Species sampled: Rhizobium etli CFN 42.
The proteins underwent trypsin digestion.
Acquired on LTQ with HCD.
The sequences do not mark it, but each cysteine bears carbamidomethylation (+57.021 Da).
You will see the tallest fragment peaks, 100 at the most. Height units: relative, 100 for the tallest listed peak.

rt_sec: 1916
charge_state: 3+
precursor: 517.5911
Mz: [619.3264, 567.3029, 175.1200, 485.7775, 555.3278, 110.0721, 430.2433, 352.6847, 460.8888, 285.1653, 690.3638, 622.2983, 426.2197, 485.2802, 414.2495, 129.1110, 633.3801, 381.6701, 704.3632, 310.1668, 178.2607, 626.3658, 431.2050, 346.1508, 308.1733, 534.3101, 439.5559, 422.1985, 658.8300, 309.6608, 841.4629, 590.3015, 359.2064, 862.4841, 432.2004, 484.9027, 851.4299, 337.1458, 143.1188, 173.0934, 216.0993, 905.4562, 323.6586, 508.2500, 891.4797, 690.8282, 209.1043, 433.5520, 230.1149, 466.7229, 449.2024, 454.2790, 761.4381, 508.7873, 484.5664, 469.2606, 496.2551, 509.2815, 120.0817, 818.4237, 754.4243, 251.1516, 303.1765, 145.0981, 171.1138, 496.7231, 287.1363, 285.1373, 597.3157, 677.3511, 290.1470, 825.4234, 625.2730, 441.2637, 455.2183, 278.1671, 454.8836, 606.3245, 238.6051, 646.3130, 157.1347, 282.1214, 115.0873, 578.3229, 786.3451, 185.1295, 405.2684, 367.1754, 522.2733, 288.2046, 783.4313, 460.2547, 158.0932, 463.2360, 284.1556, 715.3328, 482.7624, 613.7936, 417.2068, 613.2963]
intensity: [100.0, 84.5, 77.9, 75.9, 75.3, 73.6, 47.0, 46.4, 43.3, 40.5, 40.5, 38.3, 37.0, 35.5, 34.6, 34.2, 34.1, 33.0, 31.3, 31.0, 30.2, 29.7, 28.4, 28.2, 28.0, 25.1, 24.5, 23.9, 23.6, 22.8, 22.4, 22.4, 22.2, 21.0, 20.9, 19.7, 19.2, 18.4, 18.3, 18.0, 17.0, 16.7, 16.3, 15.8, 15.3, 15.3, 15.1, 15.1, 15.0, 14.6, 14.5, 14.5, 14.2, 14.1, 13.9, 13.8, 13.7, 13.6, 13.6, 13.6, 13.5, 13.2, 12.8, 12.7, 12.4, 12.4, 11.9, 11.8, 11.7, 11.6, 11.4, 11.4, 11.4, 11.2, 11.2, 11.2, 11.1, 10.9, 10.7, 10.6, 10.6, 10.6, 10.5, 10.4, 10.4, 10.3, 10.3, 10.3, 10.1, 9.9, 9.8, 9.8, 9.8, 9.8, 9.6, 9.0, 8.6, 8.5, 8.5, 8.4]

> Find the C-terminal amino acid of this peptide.
R (arginine).

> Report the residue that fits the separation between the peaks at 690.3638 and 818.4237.
The interval measures 128.0599 and matches glutamine (Q), residue mass 128.0586.

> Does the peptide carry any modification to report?
Modified: yes (oxidation on M14).

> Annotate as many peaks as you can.
175.1200 = y_1, 522.2733 = y_4, 619.3264 = y_5, 310.1668 = y_5^2, 690.3638 = y_6, 818.4237 = y_7, 905.4562 = y_8, 622.2983 = y_12^2, 690.8282 = y_13^2, 460.8888 = y_13^3, 484.5664 = y_14^3, 171.1138 = b_2, 308.1733 = b_3, 646.3130 = b_7, 323.6586 = b_7^2, 367.1754 = b_8^2, 431.2050 = b_9^2, 466.7229 = b_10^2, 158.0932 = y_1-NH3, 555.3278 = y_5-CH4SO, 278.1671 = y_5-CH4SO^2, 626.3658 = y_6-CH4SO, 754.4243 = y_7-CH4SO, 841.4629 = y_8-CH4SO, 590.3015 = y_12-CH4SO^2, 613.2963 = y_12-H2O^2, 658.8300 = y_13-CH4SO^2, 715.3328 = b_8-H2O, 422.1985 = b_9-H2O^2, 143.1188 = a_2, 496.2551 = p-CH4SO^3, 282.1214 = int(GSH), 287.1363 = int(SQA), 110.0721 = imm H, 484.9027 = y_14^3 13C, 613.7936 = y_12-H2O^2 13C

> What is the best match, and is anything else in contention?
VAHGGSHSQAPSLM(+15.99)R
Confidence: 0.99
Runners-up: -